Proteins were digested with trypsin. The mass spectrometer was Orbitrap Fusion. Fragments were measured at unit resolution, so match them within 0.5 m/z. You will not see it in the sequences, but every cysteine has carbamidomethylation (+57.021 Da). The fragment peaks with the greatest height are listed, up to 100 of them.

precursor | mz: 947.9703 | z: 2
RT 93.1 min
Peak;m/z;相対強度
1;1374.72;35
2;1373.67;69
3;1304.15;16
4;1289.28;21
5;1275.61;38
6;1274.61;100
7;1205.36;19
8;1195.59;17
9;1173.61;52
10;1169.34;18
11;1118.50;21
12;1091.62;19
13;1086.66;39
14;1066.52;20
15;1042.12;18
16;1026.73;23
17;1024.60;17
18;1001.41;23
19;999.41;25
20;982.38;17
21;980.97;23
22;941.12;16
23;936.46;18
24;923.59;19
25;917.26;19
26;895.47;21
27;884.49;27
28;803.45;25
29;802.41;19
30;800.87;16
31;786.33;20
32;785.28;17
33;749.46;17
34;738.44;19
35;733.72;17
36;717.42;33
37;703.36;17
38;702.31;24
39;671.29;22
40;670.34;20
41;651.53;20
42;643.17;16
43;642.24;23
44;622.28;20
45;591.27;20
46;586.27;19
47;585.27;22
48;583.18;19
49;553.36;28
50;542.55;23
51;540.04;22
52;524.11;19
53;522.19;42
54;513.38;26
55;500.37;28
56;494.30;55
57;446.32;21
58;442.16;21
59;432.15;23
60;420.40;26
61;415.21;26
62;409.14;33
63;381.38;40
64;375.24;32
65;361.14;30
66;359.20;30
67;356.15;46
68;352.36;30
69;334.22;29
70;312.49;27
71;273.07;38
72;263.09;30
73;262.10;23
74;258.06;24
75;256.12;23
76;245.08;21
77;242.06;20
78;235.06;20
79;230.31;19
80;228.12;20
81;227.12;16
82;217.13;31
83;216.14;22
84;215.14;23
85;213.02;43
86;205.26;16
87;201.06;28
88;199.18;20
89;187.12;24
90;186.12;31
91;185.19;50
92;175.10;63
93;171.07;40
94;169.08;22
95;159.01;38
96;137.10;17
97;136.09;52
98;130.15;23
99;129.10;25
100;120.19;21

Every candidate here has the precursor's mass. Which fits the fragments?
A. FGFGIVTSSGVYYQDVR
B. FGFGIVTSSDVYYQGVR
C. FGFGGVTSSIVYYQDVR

Option B.

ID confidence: 0.99
Fragment ions: 136.09 (Y immonium), 175.10 (y1), 334.22 (b3-H2O), 409.14 (b4), 494.30 (a5), 500.37 (y8 2+), 522.19 (b5), 622.28 (y5), 785.28 (y6), 884.49 (y7), 999.41 (y8), 1086.66 (y9), 1173.61 (y10), 1274.61 (y11), 1275.61 (y11 M+1), 1373.67 (y12), 1374.72 (y12 M+1)